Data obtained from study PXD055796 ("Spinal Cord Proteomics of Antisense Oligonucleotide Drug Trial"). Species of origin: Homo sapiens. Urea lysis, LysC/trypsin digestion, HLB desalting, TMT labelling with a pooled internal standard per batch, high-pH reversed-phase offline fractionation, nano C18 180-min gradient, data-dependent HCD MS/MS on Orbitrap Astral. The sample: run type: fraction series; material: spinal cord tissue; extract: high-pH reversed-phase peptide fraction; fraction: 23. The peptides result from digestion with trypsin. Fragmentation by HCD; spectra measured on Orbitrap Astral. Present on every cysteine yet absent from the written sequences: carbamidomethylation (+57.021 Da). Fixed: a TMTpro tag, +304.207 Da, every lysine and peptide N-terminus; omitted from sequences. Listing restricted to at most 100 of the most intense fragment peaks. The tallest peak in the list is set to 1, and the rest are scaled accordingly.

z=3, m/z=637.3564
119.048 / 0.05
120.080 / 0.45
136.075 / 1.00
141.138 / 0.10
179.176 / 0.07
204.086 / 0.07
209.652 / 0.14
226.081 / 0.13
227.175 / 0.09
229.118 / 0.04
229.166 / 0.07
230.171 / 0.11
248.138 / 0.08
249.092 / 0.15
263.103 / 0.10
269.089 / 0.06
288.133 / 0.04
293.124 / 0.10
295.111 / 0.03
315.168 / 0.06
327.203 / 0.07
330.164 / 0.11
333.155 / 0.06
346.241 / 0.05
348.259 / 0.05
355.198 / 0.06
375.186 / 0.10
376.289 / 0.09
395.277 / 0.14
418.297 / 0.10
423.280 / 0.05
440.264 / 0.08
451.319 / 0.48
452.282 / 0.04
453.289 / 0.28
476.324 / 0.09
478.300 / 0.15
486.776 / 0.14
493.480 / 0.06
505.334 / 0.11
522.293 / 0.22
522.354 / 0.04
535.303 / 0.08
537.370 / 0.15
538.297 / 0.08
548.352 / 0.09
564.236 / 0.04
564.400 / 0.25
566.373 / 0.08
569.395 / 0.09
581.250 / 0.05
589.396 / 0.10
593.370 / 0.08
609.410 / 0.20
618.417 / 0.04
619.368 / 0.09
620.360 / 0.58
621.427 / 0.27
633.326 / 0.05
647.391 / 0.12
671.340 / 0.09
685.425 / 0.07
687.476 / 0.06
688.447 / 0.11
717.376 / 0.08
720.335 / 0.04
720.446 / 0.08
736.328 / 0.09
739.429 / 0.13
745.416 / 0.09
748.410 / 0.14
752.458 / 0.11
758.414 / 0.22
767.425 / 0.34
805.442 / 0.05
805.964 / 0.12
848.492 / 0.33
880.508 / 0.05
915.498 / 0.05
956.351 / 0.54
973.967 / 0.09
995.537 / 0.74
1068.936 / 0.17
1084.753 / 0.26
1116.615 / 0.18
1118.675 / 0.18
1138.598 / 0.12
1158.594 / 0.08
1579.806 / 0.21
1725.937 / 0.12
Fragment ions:
* 451.319 = y(1)
* 564.400 = y(2)
* 621.427 = y(3)
* 752.458 = y(4)
* 418.297 = b(1)
* 505.334 = b(2)
* 620.360 = b(3)
* 767.425 = b(4)
* 880.508 = b(5)
* 995.537 = b(6)
* 1158.594 = b(7)
* 739.429 = a(4)
* 120.080 = immonium F
* 136.075 = immonium Y
Top candidate: ISDFLDYMGIK 99%
PTMs: only the fixed ones
Formula: C76[13C]14H142N14[15N]4O24S
Mass error: -2.2 ppm
Matched intensity: 36%
From protein: Hexokinase-1 (HK1, P19367)
Protein positions: 582-592
Stretches of unproven order: none